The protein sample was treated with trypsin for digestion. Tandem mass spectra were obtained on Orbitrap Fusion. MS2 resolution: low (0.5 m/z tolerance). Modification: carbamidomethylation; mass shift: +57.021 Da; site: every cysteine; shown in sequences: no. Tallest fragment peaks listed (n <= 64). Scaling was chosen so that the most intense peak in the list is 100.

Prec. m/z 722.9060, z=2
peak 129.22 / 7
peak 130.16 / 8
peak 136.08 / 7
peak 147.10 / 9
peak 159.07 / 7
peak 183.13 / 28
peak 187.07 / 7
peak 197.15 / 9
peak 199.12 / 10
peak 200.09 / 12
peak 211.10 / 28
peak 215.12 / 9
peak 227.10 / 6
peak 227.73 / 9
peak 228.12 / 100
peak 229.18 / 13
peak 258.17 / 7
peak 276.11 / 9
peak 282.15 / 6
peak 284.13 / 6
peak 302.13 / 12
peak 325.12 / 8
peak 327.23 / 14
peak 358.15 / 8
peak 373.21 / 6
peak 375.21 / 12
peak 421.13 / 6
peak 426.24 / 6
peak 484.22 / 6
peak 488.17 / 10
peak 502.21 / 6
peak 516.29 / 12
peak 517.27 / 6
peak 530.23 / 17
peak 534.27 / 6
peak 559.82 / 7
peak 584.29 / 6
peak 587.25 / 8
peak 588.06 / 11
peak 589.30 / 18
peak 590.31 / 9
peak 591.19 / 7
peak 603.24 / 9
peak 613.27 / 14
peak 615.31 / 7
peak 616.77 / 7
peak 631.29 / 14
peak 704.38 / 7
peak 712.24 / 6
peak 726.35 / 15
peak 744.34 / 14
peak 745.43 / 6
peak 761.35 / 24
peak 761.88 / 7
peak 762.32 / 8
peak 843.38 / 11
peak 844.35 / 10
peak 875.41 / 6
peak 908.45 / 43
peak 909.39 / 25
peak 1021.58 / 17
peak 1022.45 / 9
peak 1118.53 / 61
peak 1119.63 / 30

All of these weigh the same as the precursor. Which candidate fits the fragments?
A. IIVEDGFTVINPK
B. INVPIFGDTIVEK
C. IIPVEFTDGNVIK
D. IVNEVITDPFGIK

Answer: B
Count the b and y ions that match: 6 for A, 13 for B, 5 for C and 5 for D.

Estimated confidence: confident, 99%
Annotation: 130.16 [y1-17], 147.10 [y1], 200.09 [a2], 211.10 [b2-17], 228.12 [b2], 258.17 [y2-18], 276.11 [y2], 327.23 [b3], 358.15 [y3-17], 375.21 [y3], 488.17 [y4], 502.21 [y9-18^2+], 559.82 [y10^2+], 589.30 [y5], 590.31 [y5 isotope], 704.38 [y6], 744.34 [y7-17], 745.43 [y7-17 isotope], 761.35 [y7], 908.45 [y8], 909.39 [y8 isotope], 1021.58 [y9], 1022.45 [y9 isotope], 1118.53 [y10], 1119.63 [y10 isotope]